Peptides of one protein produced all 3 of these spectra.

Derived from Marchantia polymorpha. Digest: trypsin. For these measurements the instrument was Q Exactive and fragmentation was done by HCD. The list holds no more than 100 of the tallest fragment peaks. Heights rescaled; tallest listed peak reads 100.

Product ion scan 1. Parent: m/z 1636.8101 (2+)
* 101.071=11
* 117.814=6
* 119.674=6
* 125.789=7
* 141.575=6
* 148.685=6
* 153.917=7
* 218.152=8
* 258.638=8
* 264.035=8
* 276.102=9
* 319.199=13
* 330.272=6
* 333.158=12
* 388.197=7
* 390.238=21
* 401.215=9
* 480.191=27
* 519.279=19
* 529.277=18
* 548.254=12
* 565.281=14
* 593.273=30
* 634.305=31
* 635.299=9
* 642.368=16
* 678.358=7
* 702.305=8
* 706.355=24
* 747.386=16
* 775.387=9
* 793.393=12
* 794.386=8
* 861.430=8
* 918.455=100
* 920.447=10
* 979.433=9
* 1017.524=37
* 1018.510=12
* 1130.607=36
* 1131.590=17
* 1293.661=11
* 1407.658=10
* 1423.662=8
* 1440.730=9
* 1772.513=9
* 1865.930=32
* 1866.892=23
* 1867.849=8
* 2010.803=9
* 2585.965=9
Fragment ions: {"y2": 218.15, "y3": 319.20, "y4": 390.24, "y5": 519.28, "y6": 634.31, "y7": 747.39, "y8": 861.43, "y9": 918.46, "y10": 1017.52, "y11": 1130.61, "y12": 1293.66, "y13": 1440.73, "y17": 1865.93, "b3": 333.16, "b4": 480.19, "b5": 593.27, "b6": 706.36, "b7": 793.39, "b13": 1407.66, "b5-64": 529.28, "b7-18": 775.39, "a5": 565.28, "int(QM[Oxidation])": 276.10, "imm Q": 101.07}
Rank 1: GFQM[Oxidation]ILSGELDSLPEQAFYLVGNIDEATAK (99%)

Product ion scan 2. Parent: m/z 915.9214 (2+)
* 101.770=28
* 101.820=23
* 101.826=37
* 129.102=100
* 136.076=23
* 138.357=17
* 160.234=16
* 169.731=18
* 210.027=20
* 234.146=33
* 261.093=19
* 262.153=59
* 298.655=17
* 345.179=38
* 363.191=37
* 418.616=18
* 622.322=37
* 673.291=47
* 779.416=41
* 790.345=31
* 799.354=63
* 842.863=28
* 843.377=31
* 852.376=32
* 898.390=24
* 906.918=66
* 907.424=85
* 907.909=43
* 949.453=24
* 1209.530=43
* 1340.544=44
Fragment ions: {"y2": 234.15, "y3": 363.19, "y5": 622.32, "b6": 673.29, "b8": 949.45, "b10": 1209.53, "b11": 1340.54, "b13^2": 799.35, "b14^2": 842.86, "y1-18": 129.10, "y3-18": 345.18, "b13-18^2": 790.35, "prec-18^2": 906.92, "prec-17^2": 907.42, "imm Y": 136.08}
Rank 1: TREGNDLYMEMKESK (99%)

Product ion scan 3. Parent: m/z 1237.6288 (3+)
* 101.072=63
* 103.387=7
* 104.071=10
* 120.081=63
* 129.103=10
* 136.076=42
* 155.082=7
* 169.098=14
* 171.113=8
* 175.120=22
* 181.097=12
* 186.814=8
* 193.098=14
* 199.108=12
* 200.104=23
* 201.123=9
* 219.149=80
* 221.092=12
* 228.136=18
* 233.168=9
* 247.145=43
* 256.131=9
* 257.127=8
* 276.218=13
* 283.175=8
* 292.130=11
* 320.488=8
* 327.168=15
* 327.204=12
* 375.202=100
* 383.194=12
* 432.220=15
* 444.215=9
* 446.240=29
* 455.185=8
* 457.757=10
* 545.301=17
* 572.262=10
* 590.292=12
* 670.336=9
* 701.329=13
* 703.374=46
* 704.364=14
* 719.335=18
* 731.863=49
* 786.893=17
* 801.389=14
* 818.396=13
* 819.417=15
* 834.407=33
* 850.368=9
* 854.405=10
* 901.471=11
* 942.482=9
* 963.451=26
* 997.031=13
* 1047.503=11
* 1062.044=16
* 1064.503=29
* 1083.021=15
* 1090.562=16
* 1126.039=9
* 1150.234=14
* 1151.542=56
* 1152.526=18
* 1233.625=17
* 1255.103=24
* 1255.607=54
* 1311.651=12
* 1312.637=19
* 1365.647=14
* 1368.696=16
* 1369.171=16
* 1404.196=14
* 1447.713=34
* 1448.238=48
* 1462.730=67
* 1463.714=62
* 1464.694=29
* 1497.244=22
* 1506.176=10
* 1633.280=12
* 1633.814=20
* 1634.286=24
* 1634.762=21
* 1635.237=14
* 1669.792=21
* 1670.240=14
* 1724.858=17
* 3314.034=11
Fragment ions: {"y1": 175.12, "y3": 432.22, "y4": 545.30, "y6": 703.37, "y7": 834.41, "y8": 963.45, "y9": 1064.50, "y10": 1151.54, "y12": 1365.65, "y13": 1462.73, "y13^2": 731.86, "y20^2": 1083.02, "y23^2": 1255.10, "y24^2": 1311.65, "b2": 247.15, "b3": 375.20, "b4": 446.24, "b6": 590.29, "b7": 719.34, "b8": 818.40, "b18^2": 901.47, "y14-18^2": 786.89, "b7-18": 701.33, "b8-17": 801.39, "b19-17^2": 942.48, "a2": 219.15, "int(LG)": 171.11, "int(PT-18)": 181.10, "int(GY-28)": 193.10, "int(PT)": 199.11, "int(QA)": 200.10, "int(LS)": 201.12, "int(GY)": 221.09, "int(VQ)": 228.14, "int(PSA)": 256.13, "int(YQ)": 292.13, "int(QPT)": 327.17, "imm Q": 101.07, "imm F": 120.08, "imm Y": 136.08, "y23^2 isotope": 1255.61}
Rank 1: FVQAGSEVSALLGRMPSAVGYQPTLSTEMGTLQER (99%)

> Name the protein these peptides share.
ATP synthase subunit beta, chloroplastic (atpB, P06284).

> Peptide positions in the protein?
TREGNDLYMEMKESK (204-218), FVQAGSEVSALLGRMPSAVGYQPTLSTEMGTLQER (276-310), GFQMILSGELDSLPEQAFYLVGNIDEATAK (455-484).

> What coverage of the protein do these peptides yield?
80/492 residues (16%).